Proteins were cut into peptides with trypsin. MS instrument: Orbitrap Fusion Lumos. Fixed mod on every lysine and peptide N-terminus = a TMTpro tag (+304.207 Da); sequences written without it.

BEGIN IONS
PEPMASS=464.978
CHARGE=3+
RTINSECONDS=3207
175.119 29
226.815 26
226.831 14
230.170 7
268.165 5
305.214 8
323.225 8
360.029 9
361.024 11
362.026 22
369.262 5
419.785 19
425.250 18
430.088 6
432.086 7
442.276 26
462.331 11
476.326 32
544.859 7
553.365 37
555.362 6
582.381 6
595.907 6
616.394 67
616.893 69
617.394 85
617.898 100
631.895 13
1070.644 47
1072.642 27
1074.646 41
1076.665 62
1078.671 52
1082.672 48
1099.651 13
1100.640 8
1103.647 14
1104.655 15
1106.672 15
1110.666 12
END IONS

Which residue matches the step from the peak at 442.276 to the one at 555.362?
Gap 113.086: leucine or isoleucine (L/I), residue mass 113.084.

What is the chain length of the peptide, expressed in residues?
Length: 7 residues.

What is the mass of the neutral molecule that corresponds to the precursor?
From (m/z − 1.00728) × 3 we get 1391.912 Da.

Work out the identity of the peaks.
y1+: 175.119
y4+: 442.276
y5+: 555.362
b1++: 369.262
b2++: 419.785
b3++: 476.326
b5++: 553.365
y4-NH3+: 425.250
cleaved tag: 305.214

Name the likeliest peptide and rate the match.
KTLPGLR
Estimated probability: 98%